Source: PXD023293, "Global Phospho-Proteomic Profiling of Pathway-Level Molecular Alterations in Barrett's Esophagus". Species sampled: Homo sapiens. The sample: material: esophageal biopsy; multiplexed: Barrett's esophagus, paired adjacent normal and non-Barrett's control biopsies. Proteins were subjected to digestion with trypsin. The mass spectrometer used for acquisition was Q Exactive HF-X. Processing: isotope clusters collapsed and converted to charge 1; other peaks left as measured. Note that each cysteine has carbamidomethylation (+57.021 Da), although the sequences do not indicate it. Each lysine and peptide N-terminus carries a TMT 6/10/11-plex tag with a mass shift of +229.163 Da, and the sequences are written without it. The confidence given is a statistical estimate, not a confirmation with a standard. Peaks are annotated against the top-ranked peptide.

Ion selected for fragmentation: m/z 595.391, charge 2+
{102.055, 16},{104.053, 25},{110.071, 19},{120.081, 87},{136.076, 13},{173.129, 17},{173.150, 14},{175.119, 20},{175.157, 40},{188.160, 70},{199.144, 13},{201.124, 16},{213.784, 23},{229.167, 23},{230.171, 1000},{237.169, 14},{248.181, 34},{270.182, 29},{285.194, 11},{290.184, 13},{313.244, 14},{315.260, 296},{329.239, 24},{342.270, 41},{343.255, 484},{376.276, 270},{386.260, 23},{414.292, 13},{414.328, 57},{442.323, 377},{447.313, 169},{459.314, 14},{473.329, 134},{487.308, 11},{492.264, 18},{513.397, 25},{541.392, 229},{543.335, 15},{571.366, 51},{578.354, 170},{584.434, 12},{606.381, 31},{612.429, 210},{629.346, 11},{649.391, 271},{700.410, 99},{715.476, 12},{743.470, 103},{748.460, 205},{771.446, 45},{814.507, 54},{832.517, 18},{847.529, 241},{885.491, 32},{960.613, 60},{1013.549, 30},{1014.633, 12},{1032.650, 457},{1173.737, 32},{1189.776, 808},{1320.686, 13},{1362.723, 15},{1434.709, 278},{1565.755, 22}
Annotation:
376.276: y1
447.313: y2
578.354: y3
649.391: y4
748.460: y5
847.529: y6
343.255: b1
442.323: b2
541.392: b3
612.429: b4
743.470: b5
814.507: b6
315.260: a1
414.328: a2
513.397: a3
584.434: a4
715.476: a5
1189.776: prec
199.144: internal VV
270.182: internal VVA
104.053: imm. M
230.171: whole tag
Rank 1: IVVAMAK
Reliability: firm, 99%
Mods: only the fixed ones
Bond coverage: 6 of 6
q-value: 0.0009
Organism: Homo sapiens